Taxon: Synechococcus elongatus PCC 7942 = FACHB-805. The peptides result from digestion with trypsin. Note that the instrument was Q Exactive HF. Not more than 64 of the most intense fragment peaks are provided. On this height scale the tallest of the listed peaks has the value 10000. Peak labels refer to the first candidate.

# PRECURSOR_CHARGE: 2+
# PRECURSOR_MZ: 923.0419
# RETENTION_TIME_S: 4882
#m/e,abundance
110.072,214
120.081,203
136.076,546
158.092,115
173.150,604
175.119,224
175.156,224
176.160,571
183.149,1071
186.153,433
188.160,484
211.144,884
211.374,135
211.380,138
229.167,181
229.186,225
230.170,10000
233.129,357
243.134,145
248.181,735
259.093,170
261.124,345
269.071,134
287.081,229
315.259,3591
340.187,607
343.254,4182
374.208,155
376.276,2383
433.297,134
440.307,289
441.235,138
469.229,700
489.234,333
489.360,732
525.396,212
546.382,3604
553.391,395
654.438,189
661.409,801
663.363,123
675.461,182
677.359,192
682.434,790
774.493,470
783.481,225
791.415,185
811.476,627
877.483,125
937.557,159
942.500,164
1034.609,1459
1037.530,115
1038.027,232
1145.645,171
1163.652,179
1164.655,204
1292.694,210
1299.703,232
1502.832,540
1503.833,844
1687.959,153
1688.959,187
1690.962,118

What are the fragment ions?
376.28 is y1+ +K(tmt), 489.36 is y2+ +L, 546.38 is y3+ +G, 661.41 is y4+ +D, 774.49 is y5+ +L, 937.56 is y6+ +Y, 1034.61 is y7+ +P, 1163.65 is y8+ +E, 1292.69 is y9+ +E, 1502.83 is y11+ +PL, 343.25 is b1+ +(tmt)-L, 440.31 is b2+ +P, 553.39 is b3+ +L, 682.43 is b4+ +E, 811.48 is b5+ +E, 1299.70 is b9+, 1145.65 is y8-H2O+, 315.26 is a1+, 525.40 is a3+, 654.44 is a4+, 783.48 is a5+, 183.15 is int. PL-CO, 211.14 is int. PL, 233.13 is int. PY-CO, 243.13 is int. LE, 259.09 is int. EE, 261.12 is int. PY, 340.19 is int. PLE, 374.21 is int. PYL, 469.23 is int. PLEE, 489.23 is int. PYLD, 136.08 is imm Y, 230.17 is whole tag, 1164.66 is y8+ isotope, 1503.83 is y11+ isotope

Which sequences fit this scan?
(tmt)-LPLEEPYLDGLK(tmt) (high)